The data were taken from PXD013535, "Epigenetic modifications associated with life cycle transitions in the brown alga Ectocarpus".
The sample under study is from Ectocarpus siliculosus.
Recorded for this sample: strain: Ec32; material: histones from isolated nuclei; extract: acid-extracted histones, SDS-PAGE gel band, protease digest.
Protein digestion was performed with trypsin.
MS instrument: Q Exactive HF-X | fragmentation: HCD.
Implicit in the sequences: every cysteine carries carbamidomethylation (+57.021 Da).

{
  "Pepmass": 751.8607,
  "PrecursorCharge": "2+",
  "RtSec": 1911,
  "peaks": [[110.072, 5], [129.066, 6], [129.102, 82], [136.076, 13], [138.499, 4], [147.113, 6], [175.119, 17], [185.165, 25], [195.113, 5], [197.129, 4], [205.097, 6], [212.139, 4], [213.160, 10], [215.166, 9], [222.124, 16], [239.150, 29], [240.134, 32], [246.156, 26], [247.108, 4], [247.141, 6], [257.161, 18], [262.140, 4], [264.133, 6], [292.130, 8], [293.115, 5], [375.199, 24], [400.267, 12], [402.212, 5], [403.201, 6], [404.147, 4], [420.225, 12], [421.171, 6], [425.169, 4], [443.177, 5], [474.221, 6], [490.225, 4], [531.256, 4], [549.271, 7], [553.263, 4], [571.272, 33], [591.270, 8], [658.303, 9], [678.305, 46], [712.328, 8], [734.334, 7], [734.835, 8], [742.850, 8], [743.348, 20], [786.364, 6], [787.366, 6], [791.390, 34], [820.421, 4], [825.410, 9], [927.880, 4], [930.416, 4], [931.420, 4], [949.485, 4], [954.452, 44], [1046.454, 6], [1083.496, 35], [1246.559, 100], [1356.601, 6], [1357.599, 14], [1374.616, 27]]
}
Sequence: KQYEYISTDEAR 99%
PTMs: none | Calculated monoisotopic mass: 1501.7049 Da | Precursor error: +1.3 ppm | Bond coverage: 11 of 11 | From protein: alkaline phosphatase (Esi_0002_0097, D7FQ12) | Protein positions: 36-47 | Precursor neutral mass: 1501.707 Da | Order taken from the database: none
Fragment ions:
ion	m/z
imm(Y)	136.076
y1	175.119
b2-H2O	239.150
b2-NH3	240.134
y2	246.156
b2	257.161
int QY-CO	264.133
int QY	292.130
int YE	293.115
y3	375.199
b3-H2O	402.212
b3-NH3	403.201
b3	420.225
int QYE	421.171
y4	490.225
b4-H2O	531.256
b4	549.271
y5	591.270
y6	678.305
b5	712.328
prec-H2O 2+	742.850
prec-NH3 2+	743.348
y7	791.390
b6	825.410
y8	954.452
y9	1083.496
y10	1246.559
y11-H2O	1356.601
y11-NH3	1357.599
y11	1374.616
Likely co-fragmented peptide: LVADHVGQQQEDGSGASPPDDK [z=3] - y1 147.113, b2 213.160, y2 262.140, y4 474.221, y5 571.272, y6 658.303, y8 786.364, y10 930.416